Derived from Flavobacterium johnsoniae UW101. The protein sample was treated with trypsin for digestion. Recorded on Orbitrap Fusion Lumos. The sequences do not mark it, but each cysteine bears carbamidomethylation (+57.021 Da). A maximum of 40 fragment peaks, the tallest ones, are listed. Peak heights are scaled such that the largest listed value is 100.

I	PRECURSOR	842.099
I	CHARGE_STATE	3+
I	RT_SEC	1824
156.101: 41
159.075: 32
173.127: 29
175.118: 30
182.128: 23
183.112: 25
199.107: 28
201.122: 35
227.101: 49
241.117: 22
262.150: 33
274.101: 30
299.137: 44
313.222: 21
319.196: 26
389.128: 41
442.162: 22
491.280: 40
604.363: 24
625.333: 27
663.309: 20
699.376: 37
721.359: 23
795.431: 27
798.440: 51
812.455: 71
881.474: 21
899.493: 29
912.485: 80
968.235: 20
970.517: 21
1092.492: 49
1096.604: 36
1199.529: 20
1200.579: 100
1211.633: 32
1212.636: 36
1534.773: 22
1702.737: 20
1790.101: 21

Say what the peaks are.
- 1200.579: b12
- 912.485: y9
- 812.455: b8
- 798.440: y8
- 389.128: internal-SADD
- 491.280: y5
- 699.376: b7
- 1096.604: y11
- 1212.636: y12 isotope
- 201.122: y2-NH3
- 159.075: internal-SA
- 1211.633: y12
- 274.101: internal-SAD
- 899.493: b9
- 625.333: b6-NH3
- 795.431: b8-NH3
- 319.196: y3
- 183.112: b2-NH3
- 604.363: y6
- 182.128: b2-H2O
- 970.517: b10
- 313.222: b3
- 881.474: b9-H2O

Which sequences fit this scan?
1. KAIQNSGISADDIDAINGHLTATAK	firm, 99%

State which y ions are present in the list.
y3, y5, y6, y8, y9, y11 and y12.

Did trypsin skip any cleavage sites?
missed=1; after K1.

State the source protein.
3-oxoacyl-[acyl-carrier-protein] synthase 1 (Fjoh_3810, A5FDA4), residues 292 to 316.

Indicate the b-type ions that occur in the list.
b3, b7, b8, b9, b10 and b12.